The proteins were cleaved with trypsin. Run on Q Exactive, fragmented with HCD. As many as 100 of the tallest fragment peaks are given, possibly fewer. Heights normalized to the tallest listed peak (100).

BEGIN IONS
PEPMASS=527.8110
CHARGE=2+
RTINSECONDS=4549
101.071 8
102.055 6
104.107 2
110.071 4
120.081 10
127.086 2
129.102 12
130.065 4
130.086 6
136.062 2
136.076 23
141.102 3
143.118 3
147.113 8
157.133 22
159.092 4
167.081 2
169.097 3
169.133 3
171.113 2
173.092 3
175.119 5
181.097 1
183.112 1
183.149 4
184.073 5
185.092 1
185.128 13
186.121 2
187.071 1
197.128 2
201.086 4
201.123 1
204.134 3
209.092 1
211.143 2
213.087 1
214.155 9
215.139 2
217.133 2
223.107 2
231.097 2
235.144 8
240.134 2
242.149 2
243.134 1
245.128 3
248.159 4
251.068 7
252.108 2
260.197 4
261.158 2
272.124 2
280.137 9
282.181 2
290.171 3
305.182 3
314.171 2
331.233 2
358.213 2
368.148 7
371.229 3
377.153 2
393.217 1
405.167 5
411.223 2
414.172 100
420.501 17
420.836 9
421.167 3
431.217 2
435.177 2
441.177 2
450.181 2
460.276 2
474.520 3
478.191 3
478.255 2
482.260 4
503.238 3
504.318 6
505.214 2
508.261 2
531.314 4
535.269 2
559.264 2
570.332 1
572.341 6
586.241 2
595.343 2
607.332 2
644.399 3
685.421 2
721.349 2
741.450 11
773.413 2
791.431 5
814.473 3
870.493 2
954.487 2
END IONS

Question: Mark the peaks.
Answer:
m/z 147.113: y(1) +K
m/z 260.197: y(2) +I
m/z 331.233: y(3) +A
m/z 460.276: y(4) +E
m/z 531.314: y(5) +A
m/z 644.399: y(6) +L
m/z 741.450: y(7) +P
m/z 371.229: y(7)^2+
m/z 870.493: y(8) +E
m/z 185.128: b(2) +AL
m/z 314.171: b(3) +E
m/z 411.223: b(4) +P
m/z 595.343: b(6) +LA
m/z 129.102: y(1)-H2O
m/z 130.086: y(1)-NH3
m/z 393.217: b(4)-H2O
m/z 157.133: a(2)
m/z 102.055: immonium E

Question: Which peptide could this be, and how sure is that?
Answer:
- ALEPLAEAIK, 0.99

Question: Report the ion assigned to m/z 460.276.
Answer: The ion at m/z 460.276 is y(4), corresponding to the last 4 residues (EAIK), charge 1+.

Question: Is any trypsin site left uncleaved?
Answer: Zero missed sites.